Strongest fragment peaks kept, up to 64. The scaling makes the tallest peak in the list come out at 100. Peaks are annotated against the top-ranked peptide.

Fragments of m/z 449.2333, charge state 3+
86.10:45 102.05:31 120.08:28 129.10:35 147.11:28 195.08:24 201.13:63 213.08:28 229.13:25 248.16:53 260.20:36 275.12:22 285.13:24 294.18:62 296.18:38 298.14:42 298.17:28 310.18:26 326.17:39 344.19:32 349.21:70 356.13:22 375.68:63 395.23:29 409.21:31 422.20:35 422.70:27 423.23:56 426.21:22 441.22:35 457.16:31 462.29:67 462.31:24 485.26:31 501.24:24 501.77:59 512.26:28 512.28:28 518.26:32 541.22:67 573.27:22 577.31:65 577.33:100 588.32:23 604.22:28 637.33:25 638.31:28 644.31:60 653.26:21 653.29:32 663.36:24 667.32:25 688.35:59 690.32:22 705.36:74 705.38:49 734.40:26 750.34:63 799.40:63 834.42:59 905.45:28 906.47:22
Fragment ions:
mz,ion
86.10,immonium L/I
102.05,a1
147.11,y1
213.08,b2-H2O
248.16,y2
298.14,internal-PAE
326.17,b3-H2O
344.19,b3
349.21,y3
423.23,b4-H2O
462.29,y4
501.77,y9++
541.22,internal-PAEQD
577.31,y5
688.35,y6-NH3
705.38,y6
834.42,y7
905.45,y8
Interpretation: ETLPAEQDLTTK [99%]
PTMs: none | Calculated monoisotopic mass: 1344.6773 Da | Precursor error: +0.6 ppm | From protein: Proteasome subunit alpha type-1 (PSMA1, P25786) | Protein positions: 197-208 | Measured neutral mass: 1344.678 Da | Stretches of unproven order: E1-L3

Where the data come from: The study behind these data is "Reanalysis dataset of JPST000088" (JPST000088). Organism(s): Homo sapiens. Peptides were generated by digestion with trypsin. Measurements were performed with TripleTOF 5600 as the instrument.